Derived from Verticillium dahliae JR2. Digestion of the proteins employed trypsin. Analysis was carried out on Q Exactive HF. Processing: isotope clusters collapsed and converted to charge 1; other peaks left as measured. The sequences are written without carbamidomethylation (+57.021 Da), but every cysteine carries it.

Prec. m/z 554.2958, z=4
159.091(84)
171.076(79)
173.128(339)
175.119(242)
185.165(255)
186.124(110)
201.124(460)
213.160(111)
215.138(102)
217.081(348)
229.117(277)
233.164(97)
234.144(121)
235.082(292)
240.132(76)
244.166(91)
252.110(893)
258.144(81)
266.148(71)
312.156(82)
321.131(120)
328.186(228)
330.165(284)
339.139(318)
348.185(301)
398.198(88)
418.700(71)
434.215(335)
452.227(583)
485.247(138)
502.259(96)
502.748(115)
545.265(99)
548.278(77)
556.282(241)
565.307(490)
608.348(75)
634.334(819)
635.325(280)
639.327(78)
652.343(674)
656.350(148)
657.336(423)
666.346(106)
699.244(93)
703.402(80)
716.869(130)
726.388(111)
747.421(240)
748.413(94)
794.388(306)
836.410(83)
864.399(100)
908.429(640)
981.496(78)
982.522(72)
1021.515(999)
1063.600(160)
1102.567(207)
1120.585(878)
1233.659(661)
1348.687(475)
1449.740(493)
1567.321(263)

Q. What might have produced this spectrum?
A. NHSLLSLTDIVLNHTAHNSK
Confidence: very high, 99%
Also possible: none in contention

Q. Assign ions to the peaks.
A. int SL-CO 173.128; int IV-CO 185.165; int SL 201.124; int IV 213.160; int LT 215.138; int TD 217.081; int DI 229.117; y2+ 234.144; b2-NH3+ 235.082; b2+ 252.110; int LTD-H2O 312.156; b3-H2O+ 321.131; int DIV 328.186; int LTD 330.165; b3+ 339.139; y3+ 348.185; b4-H2O+ 434.215; b4+ 452.227; y4+ 485.247; y9-H2O++ 502.259; y9-NH3++ 502.748; b5-NH3+ 548.278; y5+ 556.282; b5+ 565.307; b6-H2O+ 634.334; b6-NH3+ 635.325; y6-H2O+ 639.327; b6+ 652.343; y6+ 657.336; y12-NH3++ 666.346; y13-NH3++ 716.869; b7-H2O+ 747.421; y7+ 794.388; y8+ 908.429; b9+ 981.496; y9+ 1021.515; y10-H2O+ 1102.567; y10+ 1120.585; y11+ 1233.659; y12+ 1348.687; y13+ 1449.740

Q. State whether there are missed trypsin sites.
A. Missed sites: 0.

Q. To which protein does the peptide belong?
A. Glycogen debranching enzyme (BJF96_g10097, A0A2J8D574), residues 227 to 246.